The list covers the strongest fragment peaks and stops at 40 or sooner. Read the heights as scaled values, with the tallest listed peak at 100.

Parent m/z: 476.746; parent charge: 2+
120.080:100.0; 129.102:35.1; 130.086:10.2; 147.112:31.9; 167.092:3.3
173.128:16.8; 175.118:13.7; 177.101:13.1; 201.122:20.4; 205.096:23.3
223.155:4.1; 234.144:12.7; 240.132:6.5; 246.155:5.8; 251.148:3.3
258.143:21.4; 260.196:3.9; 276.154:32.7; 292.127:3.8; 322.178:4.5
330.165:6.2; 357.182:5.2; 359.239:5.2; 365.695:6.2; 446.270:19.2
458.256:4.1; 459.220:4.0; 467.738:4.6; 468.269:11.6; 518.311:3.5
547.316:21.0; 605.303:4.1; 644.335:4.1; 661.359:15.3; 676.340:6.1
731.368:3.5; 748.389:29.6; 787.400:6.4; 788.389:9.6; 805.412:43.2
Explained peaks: imm F at 120.08, int. SL-CO at 173.13, y(1) at 175.12, a(2) at 177.10, int. SL at 201.12, b(2) at 205.10, y(2) at 246.16, b(3) at 292.13, y(6)-H2O++ at 322.18, y(3) at 359.24, y(7)-H2O++ at 365.70, y(4) at 446.27, prec-H2O++ at 467.74, y(5) at 547.32, y(6)-NH3 at 644.34, y(6) at 661.36, y(7)-NH3 at 731.37, y(7) at 748.39, y(8)-H2O at 787.40, y(8)-NH3 at 788.39, y(8) at 805.41
Assignment: FGSNTSLAR
Match probability: 99%
Formula: C40H65N13O14; Explained intensity: 64%; Cleavages seen: 8 of 8; Source protein: Non-muscle myosin heavy chain II (nmy-2, Q22869); Position in protein: 1953-1961; Measured neutral mass: 951.477 Da; Stretches of unproven order: none

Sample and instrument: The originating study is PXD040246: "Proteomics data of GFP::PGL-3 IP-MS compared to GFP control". Sampled organism(s): Caenorhabditis elegans. Conditions of this sample: material: embryos; treatment: heat stress (26 °C); extract: GFP-Trap immunoprecipitation. Protease: trypsin. Acquisition: HCD on Orbitrap Exploris 480.